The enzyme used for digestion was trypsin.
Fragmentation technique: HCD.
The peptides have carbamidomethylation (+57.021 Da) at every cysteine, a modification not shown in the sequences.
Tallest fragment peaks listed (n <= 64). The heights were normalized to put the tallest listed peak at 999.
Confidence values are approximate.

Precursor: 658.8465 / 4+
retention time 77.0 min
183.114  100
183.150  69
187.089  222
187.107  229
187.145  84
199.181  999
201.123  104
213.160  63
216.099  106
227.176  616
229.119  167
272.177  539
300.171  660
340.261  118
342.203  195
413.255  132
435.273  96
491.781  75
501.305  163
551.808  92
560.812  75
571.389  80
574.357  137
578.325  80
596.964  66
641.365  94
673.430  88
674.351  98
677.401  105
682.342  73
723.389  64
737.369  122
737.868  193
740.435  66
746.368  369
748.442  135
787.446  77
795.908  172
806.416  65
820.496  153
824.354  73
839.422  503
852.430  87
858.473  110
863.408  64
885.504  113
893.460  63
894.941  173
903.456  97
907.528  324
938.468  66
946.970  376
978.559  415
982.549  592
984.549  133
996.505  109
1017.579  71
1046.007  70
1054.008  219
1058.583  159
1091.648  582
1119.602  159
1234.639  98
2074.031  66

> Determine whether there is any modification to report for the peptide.
None to report.

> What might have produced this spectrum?
#1 LWIIDVSQSVEQDHPHALEFLR [99%]

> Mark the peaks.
[(187.107, "int. VS"), (201.123, "int. ID-CO"), (216.099, "int. SQ"), (229.119, "int. ID"), (272.177, "a2"), (300.171, "b2"), (342.203, "int. IID"), (413.255, "b3"), (435.273, "y3"), (491.781, "y8^2"), (641.365, "b5"), (677.401, "y5"), (737.369, "y12-H2O^2"), (737.868, "y12-NH3^2"), (740.435, "b6"), (746.368, "y12^2"), (748.442, "y6"), (795.908, "y13^2"), (839.422, "y14^2"), (885.504, "y7"), (894.941, "y15-NH3^2"), (903.456, "y15^2"), (938.468, "y16-NH3^2"), (946.970, "y16^2"), (982.549, "y8"), (996.505, "y17^2"), (1054.008, "y18^2"), (1119.602, "y9"), (1234.639, "y10")]
Likely co-fragmented peptide: IILASFVNILSK, 2+, precursor 659.41. Ions: b2 227.176, b3 340.261, y5 574.357, y6 673.430, y7 820.496, y8 907.528, y9 978.559, y10 1091.648